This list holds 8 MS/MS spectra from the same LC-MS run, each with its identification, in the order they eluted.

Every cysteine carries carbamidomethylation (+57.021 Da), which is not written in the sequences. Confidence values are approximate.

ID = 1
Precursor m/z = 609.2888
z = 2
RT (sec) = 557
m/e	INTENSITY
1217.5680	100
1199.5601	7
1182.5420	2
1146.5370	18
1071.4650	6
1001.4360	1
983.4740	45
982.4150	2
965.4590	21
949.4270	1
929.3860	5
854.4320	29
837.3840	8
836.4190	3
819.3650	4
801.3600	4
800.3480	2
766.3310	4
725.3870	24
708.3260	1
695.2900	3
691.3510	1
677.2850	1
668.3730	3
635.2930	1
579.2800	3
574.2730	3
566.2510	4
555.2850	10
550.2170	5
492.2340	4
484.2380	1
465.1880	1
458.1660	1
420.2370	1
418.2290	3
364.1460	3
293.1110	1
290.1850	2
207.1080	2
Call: AYEEGLHEAAK [0.99]
Explained intensity: 84% | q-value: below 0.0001 | Protein's organism: Periconia digitata | Observed mass: 1216.563 Da
Peak annotations:
mz,ion
1217.5680,prec
983.4740,y9
854.4320,y8
725.3870,y7
965.4590,y9-H2O
1146.5370,y10
555.2850,y5
1071.4650,b10
929.3860,b8
550.2170,b5
492.2340,y9²⁺
668.3730,y6
364.1460,b3
836.4190,y8-H2O
418.2290,y4
800.3480,b7
982.4150,b9-H2O
207.1080,a2
293.1110,int(YE)

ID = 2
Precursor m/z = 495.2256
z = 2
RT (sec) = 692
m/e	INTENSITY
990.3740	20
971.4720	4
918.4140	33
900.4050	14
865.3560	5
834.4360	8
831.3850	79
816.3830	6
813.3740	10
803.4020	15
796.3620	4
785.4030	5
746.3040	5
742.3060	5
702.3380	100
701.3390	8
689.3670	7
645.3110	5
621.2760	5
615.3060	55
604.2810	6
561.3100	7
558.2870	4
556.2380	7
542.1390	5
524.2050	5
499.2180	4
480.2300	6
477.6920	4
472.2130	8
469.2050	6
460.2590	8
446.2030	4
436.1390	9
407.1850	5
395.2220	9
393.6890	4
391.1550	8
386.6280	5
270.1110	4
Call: ASESGYFTK [0.99]
Explained intensity: 64% | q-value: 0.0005 | Protein's organism: Periconia digitata | Observed mass: 988.437 Da
Peak annotations:
mz,ion
702.3380,y6
831.3850,y7
615.3060,y5
918.4140,y8
900.4050,y8-H2O
813.3740,y7-H2O
395.2220,y3
469.2050,int(GYFT)
407.1850,y7-H2O²⁺
742.3060,b7
558.2870,y4
270.1110,b3-H2O

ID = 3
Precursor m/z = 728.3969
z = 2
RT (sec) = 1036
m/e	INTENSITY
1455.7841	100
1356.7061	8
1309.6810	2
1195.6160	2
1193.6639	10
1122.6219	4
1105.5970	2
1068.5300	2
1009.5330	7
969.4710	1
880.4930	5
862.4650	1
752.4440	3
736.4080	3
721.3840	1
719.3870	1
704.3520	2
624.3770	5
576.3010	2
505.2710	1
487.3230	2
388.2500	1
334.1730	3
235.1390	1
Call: VYALEQQHVQIK [0.99]
Explained intensity: 96% | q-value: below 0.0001 | Protein's organism: Periconia digitata | Observed mass: 1454.779 Da
Peak annotations:
mz,ion
1455.7841,prec
1193.6639,y10
1356.7061,y11
1009.5330,y8
880.4930,y7
624.3770,y5
1122.6219,y9
752.4440,y6
334.1730,b3
704.3520,b6
487.3230,y4
1105.5970,y9-NH3
1068.5300,b9
576.3010,b5
1309.6810,b11
388.2500,y3
969.4710,b8
719.3870,prec-H2O²⁺
235.1390,a2
505.2710,y8²⁺

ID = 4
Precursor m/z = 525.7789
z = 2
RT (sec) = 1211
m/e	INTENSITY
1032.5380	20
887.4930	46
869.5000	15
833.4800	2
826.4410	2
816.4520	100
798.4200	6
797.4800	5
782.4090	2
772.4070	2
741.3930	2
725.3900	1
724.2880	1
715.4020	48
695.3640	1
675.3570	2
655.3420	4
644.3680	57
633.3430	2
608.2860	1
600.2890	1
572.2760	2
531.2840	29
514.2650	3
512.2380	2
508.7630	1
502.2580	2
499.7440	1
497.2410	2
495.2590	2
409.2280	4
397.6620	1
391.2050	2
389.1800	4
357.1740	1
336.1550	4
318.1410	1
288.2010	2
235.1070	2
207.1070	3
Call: YATALNELR [0.99]
Explained intensity: 77% | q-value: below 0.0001 | Protein's organism: Periconia digitata | Observed mass: 1049.543 Da
Peak annotations:
mz,ion
816.4520,y7
644.3680,y5
715.4020,y6
887.4930,y8
531.2840,y4
336.1550,b3
389.1800,b4-H2O
514.2650,y4-NH3
502.2580,b5-H2O
235.1070,b2
288.2010,y2
357.1740,int(LNE)
318.1410,b3-H2O

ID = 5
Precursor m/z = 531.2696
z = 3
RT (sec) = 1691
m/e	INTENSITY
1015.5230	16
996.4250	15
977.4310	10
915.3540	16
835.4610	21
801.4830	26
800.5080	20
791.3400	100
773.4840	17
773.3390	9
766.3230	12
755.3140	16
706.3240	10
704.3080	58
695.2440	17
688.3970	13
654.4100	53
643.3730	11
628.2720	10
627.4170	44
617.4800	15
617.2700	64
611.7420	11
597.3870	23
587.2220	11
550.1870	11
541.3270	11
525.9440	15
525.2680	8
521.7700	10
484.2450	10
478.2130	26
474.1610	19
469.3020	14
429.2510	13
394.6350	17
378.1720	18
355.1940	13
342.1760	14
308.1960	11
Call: KLEIIGFSSDEEPK [0.90]
Explained intensity: 47% | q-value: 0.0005 | Protein's organism: Periconia digitata | Observed mass: 1590.787 Da
Peak annotations:
mz,ion
791.3400,y7
617.2700,y5
704.3080,y6
654.4100,b6
801.4830,b7
597.3870,b5
773.4840,a7
355.1940,y3-H2O
484.2450,y4-H2O
977.4310,y9-H2O
773.3390,y7-H2O
525.2680,prec-H2O³⁺

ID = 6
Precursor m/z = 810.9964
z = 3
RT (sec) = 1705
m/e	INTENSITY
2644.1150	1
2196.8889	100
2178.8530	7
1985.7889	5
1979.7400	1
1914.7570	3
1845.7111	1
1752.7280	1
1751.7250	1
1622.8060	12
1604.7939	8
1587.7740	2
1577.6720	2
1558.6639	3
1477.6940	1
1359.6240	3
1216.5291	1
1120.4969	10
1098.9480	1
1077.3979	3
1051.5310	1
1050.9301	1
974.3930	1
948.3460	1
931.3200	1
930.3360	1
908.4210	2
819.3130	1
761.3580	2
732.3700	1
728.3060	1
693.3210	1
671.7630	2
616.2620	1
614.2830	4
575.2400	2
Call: AYPNAYEEDEEPDFFGSHDAK [0.90]
Explained intensity: 71% | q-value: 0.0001 | Protein's organism: Periconia digitata | Observed mass: 2429.967 Da
Peak annotations:
mz,ion
2196.8889,y19
1120.4969,y10
2178.8530,y19-H2O
1985.7889,y17
614.2830,y6
1914.7570,y16
761.3580,y7
575.2400,int(PNAYE)
908.4210,y8
1098.9480,y19²⁺
616.2620,y11-H2O²⁺

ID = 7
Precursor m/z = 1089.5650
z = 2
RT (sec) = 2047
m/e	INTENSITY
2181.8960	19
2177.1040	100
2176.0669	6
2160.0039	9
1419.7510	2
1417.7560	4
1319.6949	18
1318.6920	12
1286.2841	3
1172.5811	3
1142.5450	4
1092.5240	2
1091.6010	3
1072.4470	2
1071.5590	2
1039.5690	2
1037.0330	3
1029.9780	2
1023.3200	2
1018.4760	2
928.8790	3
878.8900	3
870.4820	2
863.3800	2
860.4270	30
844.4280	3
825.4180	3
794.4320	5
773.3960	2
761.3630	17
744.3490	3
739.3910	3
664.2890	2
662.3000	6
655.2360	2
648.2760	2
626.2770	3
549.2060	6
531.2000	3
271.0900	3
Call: DSSSTAIVVPGQSPLTISYQK [0.90]
Explained intensity: 33% | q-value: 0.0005 | Protein's organism: Periconia digitata | Observed mass: 2177.115 Da
Peak annotations:
mz,ion
860.4270,b9
1319.6949,y12 iso1
761.3630,b8
1318.6920,y12
549.2060,b6
662.3000,b7
1417.7560,y13
1142.5450,b12
739.3910,y6
531.2000,b6-H2O

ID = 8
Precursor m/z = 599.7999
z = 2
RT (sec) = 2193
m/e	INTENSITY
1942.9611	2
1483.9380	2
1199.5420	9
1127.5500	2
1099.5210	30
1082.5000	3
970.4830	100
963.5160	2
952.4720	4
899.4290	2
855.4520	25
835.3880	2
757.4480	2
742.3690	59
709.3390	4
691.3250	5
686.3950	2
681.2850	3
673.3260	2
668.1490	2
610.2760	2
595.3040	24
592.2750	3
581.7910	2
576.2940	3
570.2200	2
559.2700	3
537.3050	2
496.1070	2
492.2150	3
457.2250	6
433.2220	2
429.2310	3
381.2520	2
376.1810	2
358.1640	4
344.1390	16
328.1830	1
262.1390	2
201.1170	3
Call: VEDLFSFVDK [0.99]
Explained intensity: 80% | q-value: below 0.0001 | Protein's organism: Periconia digitata | Observed mass: 1197.585 Da
Peak annotations:
mz,ion
970.4830,y8
742.3690,y6
1099.5210,y9
855.4520,y7
595.3040,y5
344.1390,b3
457.2250,b4
691.3250,b6
952.4720,y8-H2O
1082.5000,y9-NH3
429.2310,a4
262.1390,y2
376.1810,int(DLF)

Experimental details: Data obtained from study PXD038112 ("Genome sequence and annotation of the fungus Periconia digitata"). The sample comes from Periconia digitata. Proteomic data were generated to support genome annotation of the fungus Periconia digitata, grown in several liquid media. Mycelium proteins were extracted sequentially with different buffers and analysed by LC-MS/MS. Conditions of this sample: strain: Y3 (CNCM I-4278); material: mycelium. Digestion of the proteins employed trypsin. The instrument was timsTOF Pro.